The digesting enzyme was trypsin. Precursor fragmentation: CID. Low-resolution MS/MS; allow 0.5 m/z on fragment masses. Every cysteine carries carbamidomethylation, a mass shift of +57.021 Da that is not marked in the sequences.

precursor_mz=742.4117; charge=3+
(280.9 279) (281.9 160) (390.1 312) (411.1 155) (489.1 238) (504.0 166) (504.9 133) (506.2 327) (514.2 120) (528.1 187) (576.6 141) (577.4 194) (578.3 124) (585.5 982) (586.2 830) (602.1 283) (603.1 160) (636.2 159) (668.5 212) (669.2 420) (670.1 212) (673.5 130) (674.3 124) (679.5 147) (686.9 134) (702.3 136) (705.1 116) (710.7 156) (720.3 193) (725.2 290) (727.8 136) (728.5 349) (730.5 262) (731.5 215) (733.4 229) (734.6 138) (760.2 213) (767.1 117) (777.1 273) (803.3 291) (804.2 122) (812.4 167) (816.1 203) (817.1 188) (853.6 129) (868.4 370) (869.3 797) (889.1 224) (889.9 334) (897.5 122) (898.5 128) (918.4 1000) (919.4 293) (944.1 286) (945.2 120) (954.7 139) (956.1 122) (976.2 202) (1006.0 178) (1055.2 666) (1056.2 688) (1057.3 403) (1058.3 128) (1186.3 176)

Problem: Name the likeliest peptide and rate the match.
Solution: TLYSALHGLVPALESAIVDQK 99%

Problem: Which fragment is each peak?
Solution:
y3	390.1
y4	489.1
y5	602.1
y7	760.2
y8	889.1
y11²⁺	585.5
y14²⁺	720.3
y19²⁺	1006.0
b10	1055.2
b13²⁺	669.2
b14²⁺	733.4
b15²⁺	777.1
b16²⁺	812.4
b17²⁺	869.3
b18²⁺	918.4
b19²⁺	976.2
b16-H2O²⁺	803.3
b10²⁺ or y10-H2O²⁺	528.1
b11²⁺ or y11-H2O²⁺	576.6

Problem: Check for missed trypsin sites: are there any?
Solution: No.